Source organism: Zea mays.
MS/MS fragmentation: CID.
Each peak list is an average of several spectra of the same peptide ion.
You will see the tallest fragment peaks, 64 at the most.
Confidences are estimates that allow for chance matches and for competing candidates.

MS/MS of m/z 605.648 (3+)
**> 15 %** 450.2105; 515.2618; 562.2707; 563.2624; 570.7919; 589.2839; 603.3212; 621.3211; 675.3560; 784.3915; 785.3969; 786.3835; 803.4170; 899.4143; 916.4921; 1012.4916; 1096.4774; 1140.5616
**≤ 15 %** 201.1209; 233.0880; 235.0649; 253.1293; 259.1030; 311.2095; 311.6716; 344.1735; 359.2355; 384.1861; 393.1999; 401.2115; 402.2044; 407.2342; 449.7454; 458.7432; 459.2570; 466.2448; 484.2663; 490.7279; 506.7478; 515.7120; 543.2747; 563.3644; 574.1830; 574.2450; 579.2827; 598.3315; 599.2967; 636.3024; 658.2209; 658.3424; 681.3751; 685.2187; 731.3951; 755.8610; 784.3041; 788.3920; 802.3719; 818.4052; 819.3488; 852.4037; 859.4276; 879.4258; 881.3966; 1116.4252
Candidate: PTHVSVYDLQIEQGTK [very strong, 99%]
PTMs: none | Theoretical neutral mass: 1813.9210 Da
Peak identities:
ion	m/z
y7-18(2+)	393.1999
y7(2+)	402.2044
y8-18(2+)	449.7454
b8(2+)	450.2105
y8(2+)	458.7432
LQIE internal	484.2663
b9(2+)	506.7478
y5	562.2707
b10(2+)	570.7919
y10-17(2+)	589.2839
b6-18	603.3212
b6	621.3211
y6-17	658.3424
y6	675.3560
y13-18(2+)	731.3951
b13(2+)	755.8610
b7	784.3915
y7-18	785.3969
y7-17	786.3835
y7	803.4170
y15(2+)	859.4276
b8-18	881.3966
b8	899.4143
y8	916.4921
b9	1012.4916
b10	1140.5616